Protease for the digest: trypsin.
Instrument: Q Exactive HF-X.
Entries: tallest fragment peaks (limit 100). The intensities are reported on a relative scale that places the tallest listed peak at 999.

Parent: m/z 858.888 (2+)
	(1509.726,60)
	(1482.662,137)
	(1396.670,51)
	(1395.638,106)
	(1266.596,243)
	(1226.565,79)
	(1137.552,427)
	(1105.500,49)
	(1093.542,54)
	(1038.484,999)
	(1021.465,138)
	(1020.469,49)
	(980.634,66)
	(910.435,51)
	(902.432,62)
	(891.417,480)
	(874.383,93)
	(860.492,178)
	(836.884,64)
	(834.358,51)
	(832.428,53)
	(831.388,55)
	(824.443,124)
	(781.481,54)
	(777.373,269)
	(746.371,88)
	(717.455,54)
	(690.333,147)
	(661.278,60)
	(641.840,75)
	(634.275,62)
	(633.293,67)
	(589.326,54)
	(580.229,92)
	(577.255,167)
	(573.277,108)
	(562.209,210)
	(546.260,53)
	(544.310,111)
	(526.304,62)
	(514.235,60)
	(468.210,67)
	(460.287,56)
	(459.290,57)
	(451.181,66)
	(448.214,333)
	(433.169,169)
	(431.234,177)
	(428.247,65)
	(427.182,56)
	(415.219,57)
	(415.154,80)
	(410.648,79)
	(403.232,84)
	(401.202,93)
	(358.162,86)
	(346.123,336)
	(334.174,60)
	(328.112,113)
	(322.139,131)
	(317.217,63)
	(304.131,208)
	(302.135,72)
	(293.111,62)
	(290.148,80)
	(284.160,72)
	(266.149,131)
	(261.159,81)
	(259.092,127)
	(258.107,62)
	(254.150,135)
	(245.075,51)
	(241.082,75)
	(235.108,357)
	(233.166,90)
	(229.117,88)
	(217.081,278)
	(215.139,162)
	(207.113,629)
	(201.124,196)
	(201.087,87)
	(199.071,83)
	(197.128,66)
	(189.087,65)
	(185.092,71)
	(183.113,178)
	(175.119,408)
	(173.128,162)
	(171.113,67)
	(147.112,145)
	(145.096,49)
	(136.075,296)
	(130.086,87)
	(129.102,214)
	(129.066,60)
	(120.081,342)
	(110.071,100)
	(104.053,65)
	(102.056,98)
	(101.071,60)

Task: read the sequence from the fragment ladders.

With m/z 858.888 and charge 2+, the precursor has a neutral mass of 1715.761 Da.

y-ion ladder, read starting at the C-terminus, from H2O plus a proton (19.018):
y1 175.119: +156.101 = R
y2 290.148: +115.029 = D
y4 448.214: +158.066 = possibly A + S, or G + T
y5 577.255: +129.041 = E
y7 777.373: +200.118 = possibly L/I + S, or T + V
y8 891.417: +114.044 = N
y9 1038.484: +147.067 = F
y10 1137.552: +99.068 = V
y11 1266.596: +129.044 = E
y12 1395.638: +129.042 = E
y13 1482.662: +87.024 = S
Between the last y ion and the whole peptide (MH+): 234.11 = possibly A + Y, or F + S, or H + P

Start at 1.007 (a proton) and follow the b series from the N-terminus:
b2 235.108: +234.101 = possibly A + Y, or F + S, or H + P
b3 322.139: +87.031 = S
b4 451.181: +129.042 = E
b5 580.229: +129.048 = E

Result: <gap 234.101>SEEVFN<gap 200.118>E<gap 158.066>DR, incomplete where a mass is shown.

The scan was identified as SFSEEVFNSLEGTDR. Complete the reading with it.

The gap of 234.101 is SF, calculated 234.100.
The gap of 200.118 is SL, calculated 200.116.
The gap of 158.066 is GT, calculated 158.069.
The peptide's calculated mass is 1715.764 Da.

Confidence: very high
Annotation: Imm-E = 102.056 | Imm-F = 120.081 | int SL-28 = 173.128 | y1 = 175.119 | int SL-18 = 183.113 | int SE-28 = 189.087 | int SE-18 = 199.071 | int SL = 201.124 | a2 = 207.113 | int SE = 217.081 | int EV = 229.117 | b2 = 235.108 | int EE-18 = 241.082 | int EE = 259.092 | y2 = 290.148 | b3-18 = 304.131 | b3 = 322.139 | int SEE-18 = 328.112 | int SEE = 346.123 | int EEV = 358.162 | int LEGT = 401.202 | b4-18 = 433.169 | y4 = 448.214 | b4 = 451.181 | b5-18 = 562.209 | y5 = 577.255 | b5 = 580.229 | b6-18 = 661.278 | y7 = 777.373 | y8-17 = 874.383 | y8 = 891.417 | y9-18 = 1020.469 | y9-17 = 1021.465 | y9 = 1038.484 | y10 = 1137.552 | y11 = 1266.596 | y12 = 1395.638 | y13 = 1482.662